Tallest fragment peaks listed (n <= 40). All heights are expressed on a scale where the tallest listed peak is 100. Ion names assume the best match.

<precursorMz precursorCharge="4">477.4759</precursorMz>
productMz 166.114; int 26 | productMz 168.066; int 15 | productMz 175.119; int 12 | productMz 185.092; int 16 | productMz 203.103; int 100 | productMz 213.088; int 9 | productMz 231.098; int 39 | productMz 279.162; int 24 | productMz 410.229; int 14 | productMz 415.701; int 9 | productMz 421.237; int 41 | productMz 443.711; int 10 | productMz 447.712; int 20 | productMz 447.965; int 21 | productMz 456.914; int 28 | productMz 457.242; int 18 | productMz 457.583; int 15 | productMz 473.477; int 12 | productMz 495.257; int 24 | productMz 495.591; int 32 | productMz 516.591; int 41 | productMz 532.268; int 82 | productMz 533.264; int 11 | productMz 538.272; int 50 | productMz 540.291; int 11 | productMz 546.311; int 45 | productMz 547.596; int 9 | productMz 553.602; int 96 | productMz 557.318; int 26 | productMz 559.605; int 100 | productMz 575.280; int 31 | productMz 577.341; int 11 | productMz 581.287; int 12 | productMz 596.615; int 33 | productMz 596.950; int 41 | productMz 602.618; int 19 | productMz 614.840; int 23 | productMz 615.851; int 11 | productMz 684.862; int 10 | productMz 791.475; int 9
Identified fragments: 166.114 is y2²⁺ | 175.119 is y1 | 203.103 is a2 | 213.088 is b2-H2O | 231.098 is b2 | 279.162 is y4²⁺ | 410.229 is y11³⁺ | 421.237 is y8²⁺ | 516.591 is y14³⁺ | 540.291 is y4-NH3 | 546.311 is y10²⁺ | 557.318 is y4 | 559.605 is y15³⁺ | 602.618 is y16³⁺ | 614.840 is y11²⁺
Candidate peptides:
* TEEDGM[Oxidation]HHLGGAVPERR (confidence 99%)
Mods: oxidation on M6; Chemical formula: C77H123N27O28S; Calculated monoisotopic mass: 1905.8752 Da; Bond coverage: 9 of 16; Taxon: Ferrimicrobium acidiphilum; Order taken from the database: D4-M6, H8-L9, G10-V13, P14-E15

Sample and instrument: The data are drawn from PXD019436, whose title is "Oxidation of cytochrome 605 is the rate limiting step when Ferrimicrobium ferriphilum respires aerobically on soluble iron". organism=Ferrimicrobium acidiphilum DSM 19497. Sample conditions: strain: DSM 19497; material: cells. The digestion used trypsin. MS/MS on Orbitrap Fusion, fragmentation by HCD.